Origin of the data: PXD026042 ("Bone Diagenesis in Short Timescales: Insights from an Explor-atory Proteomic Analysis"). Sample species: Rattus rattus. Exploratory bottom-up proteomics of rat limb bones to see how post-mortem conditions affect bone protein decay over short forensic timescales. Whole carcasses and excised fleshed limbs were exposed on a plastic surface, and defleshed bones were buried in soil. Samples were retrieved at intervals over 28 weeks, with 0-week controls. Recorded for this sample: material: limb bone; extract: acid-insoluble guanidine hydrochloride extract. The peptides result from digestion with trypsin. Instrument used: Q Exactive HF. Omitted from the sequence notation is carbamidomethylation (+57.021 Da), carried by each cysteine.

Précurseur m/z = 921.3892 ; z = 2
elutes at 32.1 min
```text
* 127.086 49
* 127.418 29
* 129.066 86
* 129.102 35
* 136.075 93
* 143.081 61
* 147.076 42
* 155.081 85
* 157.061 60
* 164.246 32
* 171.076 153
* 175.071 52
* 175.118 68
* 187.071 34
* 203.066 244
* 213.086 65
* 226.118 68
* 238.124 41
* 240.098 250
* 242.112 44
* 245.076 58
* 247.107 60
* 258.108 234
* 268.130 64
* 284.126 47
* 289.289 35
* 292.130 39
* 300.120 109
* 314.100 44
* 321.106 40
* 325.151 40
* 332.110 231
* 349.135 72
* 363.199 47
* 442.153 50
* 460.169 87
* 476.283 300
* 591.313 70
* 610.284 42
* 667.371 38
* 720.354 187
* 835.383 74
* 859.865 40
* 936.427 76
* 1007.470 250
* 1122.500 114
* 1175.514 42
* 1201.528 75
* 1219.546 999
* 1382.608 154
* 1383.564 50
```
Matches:
1) SDEQYPDATDEDLTSR (0.99)
Monoisotopic mass: 1840.7599 Da; Error: +2.1 ppm; Share of listed intensity explained: 74%; Bonds covered: 13 of 15; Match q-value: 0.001; Protein: Osteopontin (Spp1, P08721); Residues: 162-177; Measured neutral mass: 1840.764 Da; Cleavage: one end was not made by the enzyme
Assigned peaks:
1219.55 → y11
476.28 → y4
1007.47 → y9
240.10 → int. EQ-18
203.07 → b2
258.11 → int. EQ
332.11 → b3
720.35 → y6
1382.61 → y12
1122.50 → y10
136.08 → Y immonium
460.17 → b4
936.43 → y8
1201.53 → y11-18
835.38 → y7
591.31 → y5
175.12 → y1
213.09 → int. PD
245.08 → int. DE
175.07 → a2
442.15 → b4-18
363.20 → y3
284.13 → int. PDA
314.10 → b3-18
610.28 → y11^2
292.13 → int. QY
187.07 → int. DA